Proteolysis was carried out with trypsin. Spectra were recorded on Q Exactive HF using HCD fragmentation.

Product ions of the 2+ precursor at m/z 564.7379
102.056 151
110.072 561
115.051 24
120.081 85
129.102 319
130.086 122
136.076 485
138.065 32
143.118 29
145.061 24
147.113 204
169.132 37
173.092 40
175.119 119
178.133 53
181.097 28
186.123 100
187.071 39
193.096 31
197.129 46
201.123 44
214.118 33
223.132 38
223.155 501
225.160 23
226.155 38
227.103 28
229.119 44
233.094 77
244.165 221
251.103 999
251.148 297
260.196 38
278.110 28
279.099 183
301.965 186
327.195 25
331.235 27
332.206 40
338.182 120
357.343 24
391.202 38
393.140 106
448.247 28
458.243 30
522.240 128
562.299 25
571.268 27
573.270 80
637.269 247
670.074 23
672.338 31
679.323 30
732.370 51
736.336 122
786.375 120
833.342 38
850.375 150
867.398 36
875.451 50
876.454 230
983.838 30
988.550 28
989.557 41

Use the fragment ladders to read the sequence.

The precursor sits at m/z 564.7379 with charge 2+, so the neutral mass is 1127.461 Da.

We read the y series from the C-terminus, starting from water plus a proton (19.018):
y1 147.113: +128.095 = K
y2 244.165: +97.052 = P
y3 391.202: +147.037 = M(+15.99)
y4 522.240: +131.038 = M
y5 637.269: +115.029 = D
y6 736.336: +99.067 = V
y7 850.375: +114.039 = N
Taking the last y ion from MH+ leaves 278.09 = maybe D + Y, or F + M, or M + M(+15.99); order not shown

Starting from a proton (1.007), the b series reads from the N-terminus:
b2 279.099: +278.092 = maybe D + Y, or F + M, or M + M(+15.99); order not shown
b3 393.140: +114.041 = N

Sequence with mass gaps: [278.092 Da]NVDMM(+15.99)PK.

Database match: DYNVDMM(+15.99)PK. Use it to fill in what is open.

278.092 Da is DY, whose residues add up to 278.090.
Its calculated mass is 1127.463 Da, and the precursor gives 1127.461.

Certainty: 0.90
Other candidates: DYNVDM(+15.99)MPK 0.10
Ion assignments, assuming the first: 129.102: y1-H2O, 130.086: y1-NH3, 136.076: immonium Y, 147.113: y1, 186.123: int. NV-CO, 214.118: int. NV, 226.155: y2-H2O, 244.165: y2, 251.103: a2, 279.099: b2, 391.202: y3, 393.140: b3, 458.243: y4-CH4SO, 522.240: y4, 573.270: y5-CH4SO, 637.269: y5, 672.338: y6-CH4SO, 736.336: y6, 850.375: y7